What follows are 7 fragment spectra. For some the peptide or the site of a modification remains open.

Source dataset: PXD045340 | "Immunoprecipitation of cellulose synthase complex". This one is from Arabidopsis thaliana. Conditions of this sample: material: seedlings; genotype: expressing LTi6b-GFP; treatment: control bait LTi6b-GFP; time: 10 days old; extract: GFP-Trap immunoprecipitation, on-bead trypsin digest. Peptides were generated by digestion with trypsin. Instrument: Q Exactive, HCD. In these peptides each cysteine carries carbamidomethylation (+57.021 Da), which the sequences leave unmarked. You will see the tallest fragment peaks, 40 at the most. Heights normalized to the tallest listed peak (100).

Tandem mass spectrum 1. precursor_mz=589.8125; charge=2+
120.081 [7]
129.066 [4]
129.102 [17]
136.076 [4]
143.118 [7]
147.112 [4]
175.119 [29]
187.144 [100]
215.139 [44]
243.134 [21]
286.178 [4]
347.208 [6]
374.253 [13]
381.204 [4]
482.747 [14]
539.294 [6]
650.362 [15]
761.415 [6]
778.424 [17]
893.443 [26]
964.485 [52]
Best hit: TLADQFEAKR
Confidence in the match: near certain
Fragment assignments:
120.081 [7] (immonium F)
129.066 [4] (unknown)
129.102 [17] (unknown)
136.076 [4] (unknown)
143.118 [7] (unknown)
147.112 [4] (unknown)
175.119 [29] (y1)
187.144 [100] (a2)
215.139 [44] (b2)
243.134 [21] (unknown)
286.178 [4] (b3)
347.208 [6] (unknown)
374.253 [13] (y3)
381.204 [4] (y6-NH3^2)
482.747 [14] (y8^2)
539.294 [6] (y9^2)
650.362 [15] (y5)
761.415 [6] (unknown)
778.424 [17] (y6)
893.443 [26] (y7)
964.485 [52] (y8)

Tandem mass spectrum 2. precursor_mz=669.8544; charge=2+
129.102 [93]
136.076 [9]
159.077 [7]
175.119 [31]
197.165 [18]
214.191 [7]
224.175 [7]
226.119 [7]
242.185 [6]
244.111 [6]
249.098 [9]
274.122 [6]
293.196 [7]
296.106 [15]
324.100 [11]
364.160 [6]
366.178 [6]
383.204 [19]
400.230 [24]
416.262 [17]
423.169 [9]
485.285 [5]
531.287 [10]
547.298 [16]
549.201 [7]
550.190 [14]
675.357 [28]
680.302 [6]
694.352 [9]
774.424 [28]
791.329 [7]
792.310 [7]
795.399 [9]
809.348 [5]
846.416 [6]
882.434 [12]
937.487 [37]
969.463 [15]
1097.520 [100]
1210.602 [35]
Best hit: KICYVQFPQR
Confidence in the match: likely
Runners-up: KLCYVQFPQR (long shot)
Fragment assignments, taking the likeliest candidate:
129.102 [93] (unknown)
136.076 [9] (immonium Y)
159.077 [7] (unknown)
175.119 [31] (y1)
197.165 [18] (unknown)
214.191 [7] (a2)
224.175 [7] (b2-H2O)
226.119 [7] (int PQ)
242.185 [6] (b2)
244.111 [6] (unknown)
249.098 [9] (unknown)
274.122 [6] (int IC)
293.196 [7] (unknown)
296.106 [15] (int CY-CO)
324.100 [11] (int CY)
364.160 [6] (unknown)
366.178 [6] (unknown)
383.204 [19] (y3-NH3)
400.230 [24] (y3)
416.262 [17] (unknown)
423.169 [9] (int CYV)
485.285 [5] (unknown)
531.287 [10] (unknown)
547.298 [16] (y4)
549.201 [7] (unknown)
550.190 [14] (unknown)
675.357 [28] (y5)
680.302 [6] (unknown)
694.352 [9] (unknown)
774.424 [28] (y6)
791.329 [7] (unknown)
792.310 [7] (unknown)
795.399 [9] (unknown)
809.348 [5] (unknown)
846.416 [6] (unknown)
882.434 [12] (unknown)
937.487 [37] (y7)
969.463 [15] (unknown)
1097.520 [100] (y8)
1210.602 [35] (y9)

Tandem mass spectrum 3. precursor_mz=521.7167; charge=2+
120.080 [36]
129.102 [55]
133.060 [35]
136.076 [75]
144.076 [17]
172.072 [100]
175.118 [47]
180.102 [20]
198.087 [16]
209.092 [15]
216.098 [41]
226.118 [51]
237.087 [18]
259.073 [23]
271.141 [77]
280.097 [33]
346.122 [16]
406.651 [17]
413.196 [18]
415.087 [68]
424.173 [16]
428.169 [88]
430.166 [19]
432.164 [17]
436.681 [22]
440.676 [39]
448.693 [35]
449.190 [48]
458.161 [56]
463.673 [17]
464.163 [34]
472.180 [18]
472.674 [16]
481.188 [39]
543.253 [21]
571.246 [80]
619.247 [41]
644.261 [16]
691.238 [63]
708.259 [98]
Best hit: not identified

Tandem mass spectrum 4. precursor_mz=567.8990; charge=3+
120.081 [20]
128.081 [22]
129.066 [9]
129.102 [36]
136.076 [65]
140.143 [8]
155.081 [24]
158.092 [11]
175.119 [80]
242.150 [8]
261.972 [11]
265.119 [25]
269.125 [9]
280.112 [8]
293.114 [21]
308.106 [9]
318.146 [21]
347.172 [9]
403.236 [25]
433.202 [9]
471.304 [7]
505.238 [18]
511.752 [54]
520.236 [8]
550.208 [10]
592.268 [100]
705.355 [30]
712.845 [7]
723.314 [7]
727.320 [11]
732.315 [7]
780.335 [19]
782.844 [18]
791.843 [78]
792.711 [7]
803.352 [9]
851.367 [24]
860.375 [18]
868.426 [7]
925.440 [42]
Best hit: no confident match

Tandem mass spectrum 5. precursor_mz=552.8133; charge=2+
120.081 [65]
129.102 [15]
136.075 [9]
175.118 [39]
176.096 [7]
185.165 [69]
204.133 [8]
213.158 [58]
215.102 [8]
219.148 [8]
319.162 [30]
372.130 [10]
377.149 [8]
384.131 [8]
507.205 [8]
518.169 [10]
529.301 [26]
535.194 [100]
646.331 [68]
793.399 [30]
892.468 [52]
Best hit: LVVFPNPYR
Confidence in the match: very likely
Fragment assignments:
120.081 [65] (immonium F)
129.102 [15] (unknown)
136.075 [9] (immonium Y)
175.118 [39] (y1)
176.096 [7] (unknown)
185.165 [69] (a2)
204.133 [8] (unknown)
213.158 [58] (b2)
215.102 [8] (unknown)
219.148 [8] (unknown)
319.162 [30] (unknown)
372.130 [10] (unknown)
377.149 [8] (unknown)
384.131 [8] (unknown)
507.205 [8] (unknown)
518.169 [10] (unknown)
529.301 [26] (unknown)
535.194 [100] (unknown)
646.331 [68] (y5)
793.399 [30] (y6)
892.468 [52] (y7)

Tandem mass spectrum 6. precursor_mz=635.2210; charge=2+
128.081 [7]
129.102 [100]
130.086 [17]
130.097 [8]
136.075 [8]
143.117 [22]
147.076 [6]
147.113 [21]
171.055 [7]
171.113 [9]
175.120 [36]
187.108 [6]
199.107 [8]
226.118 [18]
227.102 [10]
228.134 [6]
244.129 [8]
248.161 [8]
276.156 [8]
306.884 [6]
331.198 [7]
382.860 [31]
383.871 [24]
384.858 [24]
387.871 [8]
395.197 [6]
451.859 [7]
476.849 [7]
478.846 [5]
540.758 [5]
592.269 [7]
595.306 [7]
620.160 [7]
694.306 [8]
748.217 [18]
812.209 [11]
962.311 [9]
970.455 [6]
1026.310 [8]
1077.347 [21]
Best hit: unassigned

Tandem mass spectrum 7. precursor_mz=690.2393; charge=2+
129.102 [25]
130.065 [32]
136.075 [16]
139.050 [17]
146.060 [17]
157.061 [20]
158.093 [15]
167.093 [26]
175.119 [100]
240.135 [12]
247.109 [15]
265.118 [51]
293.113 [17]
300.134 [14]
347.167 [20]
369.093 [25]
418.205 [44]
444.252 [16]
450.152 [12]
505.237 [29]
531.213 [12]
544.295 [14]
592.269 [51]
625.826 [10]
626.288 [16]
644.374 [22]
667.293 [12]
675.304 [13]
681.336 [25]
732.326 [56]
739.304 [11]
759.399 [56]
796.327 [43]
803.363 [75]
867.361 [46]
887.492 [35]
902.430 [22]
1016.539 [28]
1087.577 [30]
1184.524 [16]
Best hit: none found